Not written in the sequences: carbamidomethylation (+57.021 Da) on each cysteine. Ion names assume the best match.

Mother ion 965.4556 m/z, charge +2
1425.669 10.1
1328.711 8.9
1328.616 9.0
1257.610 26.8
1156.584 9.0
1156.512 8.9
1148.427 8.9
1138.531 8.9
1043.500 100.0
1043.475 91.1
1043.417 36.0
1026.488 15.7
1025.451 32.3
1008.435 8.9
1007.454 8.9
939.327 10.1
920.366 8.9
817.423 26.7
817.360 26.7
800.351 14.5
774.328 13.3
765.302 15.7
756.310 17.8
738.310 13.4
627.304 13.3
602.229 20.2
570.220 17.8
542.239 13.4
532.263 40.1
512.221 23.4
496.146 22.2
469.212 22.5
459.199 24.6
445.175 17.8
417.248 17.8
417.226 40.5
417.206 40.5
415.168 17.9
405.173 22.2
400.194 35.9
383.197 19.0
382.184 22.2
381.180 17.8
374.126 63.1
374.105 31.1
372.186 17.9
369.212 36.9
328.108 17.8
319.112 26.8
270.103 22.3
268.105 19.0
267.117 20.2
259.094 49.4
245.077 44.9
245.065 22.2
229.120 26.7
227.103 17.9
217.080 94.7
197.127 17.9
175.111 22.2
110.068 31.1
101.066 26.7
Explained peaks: 217.08 -> a(2), 1043.48 -> y(9), 374.13 -> b(3), 245.08 -> b(2), 417.23 -> y(3), 532.26 -> y(4), 400.19 -> y(3)-17, 1025.45 -> y(9)-18, 1257.61 -> y(11), 817.36 -> y(7), 602.23 -> b(5), 756.31 -> b(7)-18, 1026.49 -> y(9)-17, 800.35 -> y(7)-17, 774.33 -> b(7), 1425.67 -> y(13)-18, 1156.58 -> y(10), 1328.62 -> y(12), 1138.53 -> y(10)-18
Candidates:
  DEEIDATIPEGIDDQNR (prob. 90%)
Mods: none
Calculated mass: 1928.8599 Da
Precursor error: +19.0 ppm
Matched intensity: 39%
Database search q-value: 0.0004
Protein's organism: Helicobacter pylori
Neutral mass: 1928.897 Da
Stretches of unproven order: D1-E2, I4-D5, P9-E10, G11-D13, Q15-R17

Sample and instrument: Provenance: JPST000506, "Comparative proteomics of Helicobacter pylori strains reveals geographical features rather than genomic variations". Experimental condition: organism: Helicobacter pylori. Digestion enzyme: trypsin.